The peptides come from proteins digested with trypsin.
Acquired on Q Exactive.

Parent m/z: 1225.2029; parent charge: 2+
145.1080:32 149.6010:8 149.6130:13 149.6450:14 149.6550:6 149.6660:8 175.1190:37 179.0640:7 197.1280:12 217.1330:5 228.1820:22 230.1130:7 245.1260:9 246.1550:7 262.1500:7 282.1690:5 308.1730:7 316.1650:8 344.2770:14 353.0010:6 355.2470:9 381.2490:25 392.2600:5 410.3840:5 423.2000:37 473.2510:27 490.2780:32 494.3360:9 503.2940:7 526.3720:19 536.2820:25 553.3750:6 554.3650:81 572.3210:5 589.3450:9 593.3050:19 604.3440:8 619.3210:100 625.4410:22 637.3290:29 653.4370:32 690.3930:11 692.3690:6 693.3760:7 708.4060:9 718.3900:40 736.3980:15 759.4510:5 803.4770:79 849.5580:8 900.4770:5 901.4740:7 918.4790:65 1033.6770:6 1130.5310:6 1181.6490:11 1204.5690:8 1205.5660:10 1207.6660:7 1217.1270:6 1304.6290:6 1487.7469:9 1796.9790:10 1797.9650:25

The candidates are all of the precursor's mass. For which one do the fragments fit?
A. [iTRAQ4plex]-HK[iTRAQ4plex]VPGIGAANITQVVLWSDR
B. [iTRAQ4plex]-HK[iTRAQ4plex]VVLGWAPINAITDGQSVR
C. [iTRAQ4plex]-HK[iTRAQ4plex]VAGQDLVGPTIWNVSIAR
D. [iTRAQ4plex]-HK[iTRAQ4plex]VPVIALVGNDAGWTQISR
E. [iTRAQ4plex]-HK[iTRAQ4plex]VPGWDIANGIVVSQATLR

Option D: [iTRAQ4plex]-HK[iTRAQ4plex]VPVIALVGNDAGWTQISR. Matched b and y ions by option: 5 for A, 5 for B, 6 for C, 13 for D and 5 for E.

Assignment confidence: secure, 99%
Peak identities: y1 175.1190 | y2 262.1500 | y4 503.2940 | y5 604.3440 | y8 918.4790 | y11 1204.5690 | y14 1487.7469 | y17 1796.9790 | b1 282.1690 | b2 554.3650 | b3 653.4370 | b5 849.5580 | b7 1033.6770 | y2-17 245.1260 | y8-18 900.4770 | y10-17 1130.5310 | a2 526.3720 | a3 625.4410 | internal PVIA 381.2490 | internal PVIAL 494.3360 | cleaved tag 145.1080 | y11 M+1 1205.5660